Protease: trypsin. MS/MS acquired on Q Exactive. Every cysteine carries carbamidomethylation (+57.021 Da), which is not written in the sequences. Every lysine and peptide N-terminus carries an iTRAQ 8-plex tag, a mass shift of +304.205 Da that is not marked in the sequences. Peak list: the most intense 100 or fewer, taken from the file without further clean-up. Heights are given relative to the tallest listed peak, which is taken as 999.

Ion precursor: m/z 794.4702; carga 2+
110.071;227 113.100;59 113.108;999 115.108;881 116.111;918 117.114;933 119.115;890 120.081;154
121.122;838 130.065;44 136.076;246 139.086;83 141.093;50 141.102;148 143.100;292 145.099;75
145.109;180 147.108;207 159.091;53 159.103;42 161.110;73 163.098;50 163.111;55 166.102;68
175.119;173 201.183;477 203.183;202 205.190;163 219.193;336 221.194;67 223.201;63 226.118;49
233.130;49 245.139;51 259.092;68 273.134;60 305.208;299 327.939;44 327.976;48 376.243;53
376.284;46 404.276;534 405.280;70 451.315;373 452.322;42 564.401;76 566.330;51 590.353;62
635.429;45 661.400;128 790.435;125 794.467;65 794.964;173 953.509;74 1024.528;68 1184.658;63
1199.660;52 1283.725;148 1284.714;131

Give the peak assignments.
reporter at 113.108; reporter at 115.108; reporter at 116.111; reporter at 117.114; reporter at 119.115; reporter at 121.122; imm(Y) at 136.076; imm(W) at 159.091; cleaved tag at 305.208; a1 at 376.284; b1 at 404.276; b1+i at 405.280; y1 at 451.315; y1+i at 452.322; y2 at 564.401; b2 at 590.353; y3 at 635.429; b3 at 661.400; b4 at 790.435; parent(2+) at 794.467; b5 at 953.509; b6 at 1024.528; y7 at 1184.658

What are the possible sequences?
VWAEYALK 99%

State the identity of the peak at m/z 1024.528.
The signal at m/z 1024.528 is annotated b6: the first 6 residues (VWAEYA), charge 1+.